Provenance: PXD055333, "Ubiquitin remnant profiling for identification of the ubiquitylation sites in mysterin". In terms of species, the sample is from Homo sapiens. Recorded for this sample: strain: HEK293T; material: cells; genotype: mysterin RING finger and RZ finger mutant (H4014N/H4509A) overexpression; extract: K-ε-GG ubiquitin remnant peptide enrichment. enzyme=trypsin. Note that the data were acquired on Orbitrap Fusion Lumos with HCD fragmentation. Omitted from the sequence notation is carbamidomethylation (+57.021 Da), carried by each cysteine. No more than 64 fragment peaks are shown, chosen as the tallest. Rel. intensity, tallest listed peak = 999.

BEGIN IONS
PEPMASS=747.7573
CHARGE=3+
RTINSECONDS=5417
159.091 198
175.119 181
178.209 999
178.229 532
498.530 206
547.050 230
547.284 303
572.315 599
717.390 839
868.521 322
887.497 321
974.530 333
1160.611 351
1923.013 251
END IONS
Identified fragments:
y1+	175.119
y5+	547.284
y7+	717.390
y9+	887.497
y10+	974.530
b8+	868.521
Candidate: SVK(+114.04)GLVAVITGGASGLGLATAER (0.90)
Modifications: a diglycine remnant of ubiquitin on K3; Precursor error: +0.5 ppm; Intensity explained: 41%; From protein: 3-hydroxyacyl-CoA dehydrogenase type-2 (HSD17B10, Q99714); Position in protein: 7-29; Stretches of unproven order: S1-V8, I9-A13, G15-L16, G17-L18, A19-E22